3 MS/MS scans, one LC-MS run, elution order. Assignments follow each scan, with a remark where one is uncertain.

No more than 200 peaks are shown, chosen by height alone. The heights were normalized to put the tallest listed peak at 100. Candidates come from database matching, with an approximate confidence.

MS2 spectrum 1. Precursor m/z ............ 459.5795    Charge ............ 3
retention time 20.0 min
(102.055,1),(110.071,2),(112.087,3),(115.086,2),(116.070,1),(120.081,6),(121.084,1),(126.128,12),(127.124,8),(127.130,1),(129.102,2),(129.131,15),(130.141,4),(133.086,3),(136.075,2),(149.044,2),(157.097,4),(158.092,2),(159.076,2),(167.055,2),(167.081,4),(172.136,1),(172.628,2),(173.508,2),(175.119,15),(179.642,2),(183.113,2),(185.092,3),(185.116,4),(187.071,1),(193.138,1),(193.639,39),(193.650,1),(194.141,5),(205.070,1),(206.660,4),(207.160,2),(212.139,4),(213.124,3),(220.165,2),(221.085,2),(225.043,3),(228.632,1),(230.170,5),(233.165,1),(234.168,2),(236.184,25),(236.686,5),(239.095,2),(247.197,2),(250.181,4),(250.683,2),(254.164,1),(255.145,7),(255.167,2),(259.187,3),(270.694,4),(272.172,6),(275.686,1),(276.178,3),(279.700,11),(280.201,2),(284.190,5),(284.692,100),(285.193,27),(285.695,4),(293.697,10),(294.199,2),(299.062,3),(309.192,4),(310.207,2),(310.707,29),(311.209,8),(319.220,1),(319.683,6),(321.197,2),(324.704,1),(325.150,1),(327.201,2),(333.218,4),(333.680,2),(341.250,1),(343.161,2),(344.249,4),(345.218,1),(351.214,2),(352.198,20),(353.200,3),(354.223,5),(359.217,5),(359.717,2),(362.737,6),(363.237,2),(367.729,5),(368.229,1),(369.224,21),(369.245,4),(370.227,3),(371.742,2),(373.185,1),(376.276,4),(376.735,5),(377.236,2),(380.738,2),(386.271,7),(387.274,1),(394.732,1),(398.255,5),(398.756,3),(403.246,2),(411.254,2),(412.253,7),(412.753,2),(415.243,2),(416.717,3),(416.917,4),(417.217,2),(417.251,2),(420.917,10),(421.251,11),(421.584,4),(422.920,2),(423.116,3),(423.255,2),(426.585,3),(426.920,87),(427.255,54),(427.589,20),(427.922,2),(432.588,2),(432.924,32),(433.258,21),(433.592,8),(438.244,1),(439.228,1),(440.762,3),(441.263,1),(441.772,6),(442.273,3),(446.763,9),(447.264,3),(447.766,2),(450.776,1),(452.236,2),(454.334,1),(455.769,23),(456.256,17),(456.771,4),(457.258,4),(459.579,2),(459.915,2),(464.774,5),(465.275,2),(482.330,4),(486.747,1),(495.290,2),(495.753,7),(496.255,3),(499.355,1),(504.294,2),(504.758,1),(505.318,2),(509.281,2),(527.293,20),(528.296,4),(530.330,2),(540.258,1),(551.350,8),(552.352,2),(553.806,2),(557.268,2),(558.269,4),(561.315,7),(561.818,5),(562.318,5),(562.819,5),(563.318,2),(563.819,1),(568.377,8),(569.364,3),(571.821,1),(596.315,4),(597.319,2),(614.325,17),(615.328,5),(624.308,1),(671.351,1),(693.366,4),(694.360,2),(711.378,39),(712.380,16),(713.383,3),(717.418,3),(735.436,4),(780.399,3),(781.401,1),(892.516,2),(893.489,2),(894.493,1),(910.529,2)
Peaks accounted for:
112.09 → Imm-R-NH3
126.13 → reporter ion
127.12 → reporter ion
127.13 → reporter ion
129.13 → reporter ion
130.14 → reporter ion
157.10 → PS-CO internal
158.09 → y_1-NH3
159.08 → SA internal
167.08 → PS-H2O internal
175.12 → y_1
185.09 → PS internal
185.12 → y_3^2
193.64 → b_1^2
194.14 → b_1^2 M+1
228.63 → y_4^2
230.17 → whole tag
250.18 → b_2^2
250.68 → b_2^2 M+1
255.15 → y_2-NH3
272.17 → y_2
284.69 → b_3-H3PO4^2
285.19 → b_3-H3PO4^2 M+1
285.70 → b_3-H3PO4^2 M+2
333.22 → b_4-H3PO4^2
333.68 → b_3^2
343.16 → PSAS internal
351.21 → y_3-H2O
352.20 → y_3-NH3
353.20 → y_3-NH3 M+1
369.22 → y_3
370.23 → y_3 M+1
376.74 → b_5-H3PO4^2
377.24 → b_5-H3PO4^2 M+1
386.27 → b_1
387.27 → b_1 M+1
412.25 → b_6-H3PO4^2
412.75 → b_6-H3PO4^2 M+1
416.72 → b_5-H2O^2
417.22 → b_5-H2O^2 M+1
426.92 → prec-H3PO4^3
427.26 → prec-H3PO4^3 M+1
427.59 → prec-H3PO4^3 M+2
427.92 → prec-H3PO4^3 M+3
438.24 → y_4-H2O
439.23 → y_4-NH3
452.24 → b_6-H2O^2
455.77 → b_7-H3PO4^2
456.26 → y_4
457.26 → y_4 M+1
459.58 → prec^3
459.92 → prec^3 M+1
482.33 → b_2-NH3
495.75 → b_7-H2O^2
496.26 → b_7-H2O^2 M+1
499.36 → b_2
504.29 → b_8-H3PO4^2
504.76 → b_7^2
509.28 → y_5-H2O
527.29 → y_5
528.30 → y_5 M+1
568.38 → b_3-H3PO4
596.32 → y_6-H2O
597.32 → y_6-H2O M+1
614.33 → y_6
615.33 → y_6 M+1
693.37 → y_7-H2O
711.38 → y_7
712.38 → y_7 M+1
713.38 → y_7 M+2
780.40 → y_8-H3PO4
781.40 → y_8-H3PO4 M+1
893.49 → y_9-H3PO4
894.49 → y_9-H3PO4 M+1
910.53 → b_7-H3PO4
Proposed peptide: (tmt)-RLS(ph)PSASPPR
Reliability: secure, 99%

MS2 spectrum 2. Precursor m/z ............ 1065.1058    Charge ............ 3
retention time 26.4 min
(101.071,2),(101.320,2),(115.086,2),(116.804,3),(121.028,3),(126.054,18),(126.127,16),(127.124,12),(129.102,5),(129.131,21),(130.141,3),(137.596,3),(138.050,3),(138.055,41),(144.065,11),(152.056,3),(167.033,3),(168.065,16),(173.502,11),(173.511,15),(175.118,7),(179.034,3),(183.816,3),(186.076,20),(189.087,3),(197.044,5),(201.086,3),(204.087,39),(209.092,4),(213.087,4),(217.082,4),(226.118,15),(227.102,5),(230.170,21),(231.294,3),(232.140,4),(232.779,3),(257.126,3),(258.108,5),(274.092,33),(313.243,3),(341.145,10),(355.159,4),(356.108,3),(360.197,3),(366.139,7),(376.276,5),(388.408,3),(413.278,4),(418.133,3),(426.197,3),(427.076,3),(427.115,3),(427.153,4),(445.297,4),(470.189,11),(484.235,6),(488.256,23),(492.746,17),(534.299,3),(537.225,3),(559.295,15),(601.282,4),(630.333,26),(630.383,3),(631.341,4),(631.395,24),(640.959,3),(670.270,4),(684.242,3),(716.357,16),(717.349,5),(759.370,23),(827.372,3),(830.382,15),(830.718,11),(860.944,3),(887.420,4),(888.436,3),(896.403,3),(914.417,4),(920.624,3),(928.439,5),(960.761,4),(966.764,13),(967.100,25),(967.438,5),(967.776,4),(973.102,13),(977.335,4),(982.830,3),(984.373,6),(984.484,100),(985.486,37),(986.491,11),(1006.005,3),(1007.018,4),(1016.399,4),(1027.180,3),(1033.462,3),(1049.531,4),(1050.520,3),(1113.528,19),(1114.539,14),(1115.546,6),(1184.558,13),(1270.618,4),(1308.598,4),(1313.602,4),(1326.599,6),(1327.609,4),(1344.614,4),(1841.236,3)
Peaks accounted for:
101.07 → Imm-Q
126.13 → reporter ion
127.12 → reporter ion
129.13 → reporter ion
130.14 → reporter ion
144.07 → b_1
175.12 → y_1
227.10 → b_2-H2O
230.17 → whole tag
232.14 → y_2
257.13 → GAQ internal
341.15 → PDQ internal
355.16 → EPQ internal
360.20 → y_3
426.20 → AEPQ internal
470.19 → PDQE internal
484.24 → y_10-NH3^2
488.26 → y_5
492.75 → y_10^2
559.30 → y_6
630.33 → y_7
631.34 → y_7 M+1
670.27 → PDQEAE internal
759.37 → y_8
827.37 → y_16^2
887.42 → y_9
984.48 → y_10
985.49 → y_10 M+1
986.49 → y_10 M+2
1006.01 → y_17^2
1049.53 → y_18^2
1113.53 → y_11
1114.54 → y_11 M+1
1115.55 → y_11 M+2
1184.56 → y_12
1313.60 → y_13
Proposed peptide: (ac)-TTES(ph)GSDS(ph)ESK(tmt)PDQEAEPQEAAGAQGR
Reliability: outside chance, 15%
Alternatives: (ac)-TTES(ph)GS(ph)DSESK(tmt)PDQEAEPQEAAGAQGR, outside chance, 15%; (ac)-TT(ph)ESGS(ph)DSESK(tmt)PDQEAEPQEAAGAQGR, outside chance, 15%; (ac)-TT(ph)ESGSDS(ph)ESK(tmt)PDQEAEPQEAAGAQGR, outside chance, 15%

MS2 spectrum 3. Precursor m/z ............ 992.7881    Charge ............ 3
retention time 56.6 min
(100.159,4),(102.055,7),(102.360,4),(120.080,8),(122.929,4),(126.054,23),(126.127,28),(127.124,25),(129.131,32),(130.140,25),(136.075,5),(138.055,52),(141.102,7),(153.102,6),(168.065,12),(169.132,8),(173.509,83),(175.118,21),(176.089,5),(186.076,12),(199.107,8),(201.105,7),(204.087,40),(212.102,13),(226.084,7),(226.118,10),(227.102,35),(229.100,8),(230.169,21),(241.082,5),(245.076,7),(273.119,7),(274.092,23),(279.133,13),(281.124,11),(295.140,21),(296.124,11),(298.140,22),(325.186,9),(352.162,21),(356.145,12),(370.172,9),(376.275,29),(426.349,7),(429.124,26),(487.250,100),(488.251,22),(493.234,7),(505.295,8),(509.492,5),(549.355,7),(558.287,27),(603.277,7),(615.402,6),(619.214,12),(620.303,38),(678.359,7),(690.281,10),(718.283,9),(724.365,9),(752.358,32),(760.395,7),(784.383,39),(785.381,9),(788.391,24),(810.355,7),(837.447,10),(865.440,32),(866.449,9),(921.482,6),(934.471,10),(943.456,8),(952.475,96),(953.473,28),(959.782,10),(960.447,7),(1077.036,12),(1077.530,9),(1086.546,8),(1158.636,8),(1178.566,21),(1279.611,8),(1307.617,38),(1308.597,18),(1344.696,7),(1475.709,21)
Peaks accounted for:
102.06 → Imm-E
120.08 → Imm-F
126.13 → reporter ion
127.12 → reporter ion
129.13 → reporter ion
130.14 → reporter ion
212.10 → PGG internal
226.12 → APG internal
230.17 → whole tag
273.12 → GGSA internal
298.14 → EPA internal
325.19 → PQV internal
356.15 → PEE internal
370.17 → PGGSA internal
487.25 → y_6
488.25 → y_6 M+1
505.30 → b_2
558.29 → y_7
619.21 → PES(ph)PQ internal
718.28 → PES(ph)PQV internal
724.37 → a_4
752.36 → b_4
784.38 → y_9
785.38 → y_9 M+1
837.45 → a_5
865.44 → b_5
866.45 → b_5 M+1
934.47 → b_6-H2O
952.48 → b_6
953.47 → b_6 M+1
1178.57 → b_8
1279.61 → a_9
1307.62 → b_9
1475.71 → b_11
Proposed peptide: (tmt)-FQSC(cam)LSPEEPAPES(ph)PQVPEAPGGSAV
Reliability: probable, 90%

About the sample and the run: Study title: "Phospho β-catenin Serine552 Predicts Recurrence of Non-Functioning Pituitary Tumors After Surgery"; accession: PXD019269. Sample origin: Homo sapiens. Phosphoproteomic comparison of non-functioning pituitary neuroendocrine tumours grouped as non-invasive/non-recurrent, invasive and recurrent, aiming to find phosphorylation markers of recurrence after surgery. Tumour lysates were pooled per subgroup, TMT 4-plex labelled, combined, fractionated into 12 fractions and each fraction run in duplicate. The sample: material: pituitary tumour tissue; clinical group: non-functioning pituitary tumour; extract: TiO2 phosphopeptide enrichment; tmt channels: non-invasive/non-recurrent (126), invasive (127, 129), recurrent (130); fraction: bRPLC fraction 11. The digestion used trypsin. Note that the data were acquired on LTQ Orbitrap with HCD fragmentation.